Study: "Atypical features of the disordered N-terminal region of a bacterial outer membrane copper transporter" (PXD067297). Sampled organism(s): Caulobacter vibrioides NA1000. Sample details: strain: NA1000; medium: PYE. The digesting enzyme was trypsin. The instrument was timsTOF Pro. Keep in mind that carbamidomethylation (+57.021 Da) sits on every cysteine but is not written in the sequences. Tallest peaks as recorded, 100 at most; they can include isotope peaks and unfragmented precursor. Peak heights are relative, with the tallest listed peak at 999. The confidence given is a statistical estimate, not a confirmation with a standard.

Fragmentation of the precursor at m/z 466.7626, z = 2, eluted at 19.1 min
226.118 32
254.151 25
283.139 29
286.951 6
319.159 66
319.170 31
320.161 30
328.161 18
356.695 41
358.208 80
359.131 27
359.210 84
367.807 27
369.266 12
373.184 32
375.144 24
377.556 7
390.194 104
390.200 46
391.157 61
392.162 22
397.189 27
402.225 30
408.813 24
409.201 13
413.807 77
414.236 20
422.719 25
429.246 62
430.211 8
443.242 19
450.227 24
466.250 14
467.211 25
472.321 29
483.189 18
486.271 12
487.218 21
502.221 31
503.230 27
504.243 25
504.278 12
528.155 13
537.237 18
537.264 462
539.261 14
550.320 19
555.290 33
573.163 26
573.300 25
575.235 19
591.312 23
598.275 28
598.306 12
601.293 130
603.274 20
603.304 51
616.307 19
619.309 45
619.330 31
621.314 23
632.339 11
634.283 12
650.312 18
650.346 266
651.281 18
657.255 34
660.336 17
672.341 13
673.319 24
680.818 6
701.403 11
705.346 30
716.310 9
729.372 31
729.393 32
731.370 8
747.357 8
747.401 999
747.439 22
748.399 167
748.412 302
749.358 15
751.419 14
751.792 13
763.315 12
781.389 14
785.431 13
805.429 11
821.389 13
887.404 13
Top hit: GKPLFAGDK
Posterior probability: 99%
Mods: none; Molecular formula: C43H69N11O12; Bonds covered: 5 of 8; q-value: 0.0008; Organism: Caulobacter vibrioides; Measured neutral mass: 931.511 Da; Residues the ladder does not order: G1-K2, G7-K9
Peak annotations:
319.159 y3
320.161 y3 13C
358.208 internal PLF
390.200 y4
391.157 internal FAGD
392.162 internal FAGD 13C
429.246 y8-H2O^2
486.271 internal PLFAG
537.264 y5
601.293 internal PLFAGD
632.339 y6-H2O
650.346 y6
729.393 y7-H2O
747.401 y7
748.399 y7 13C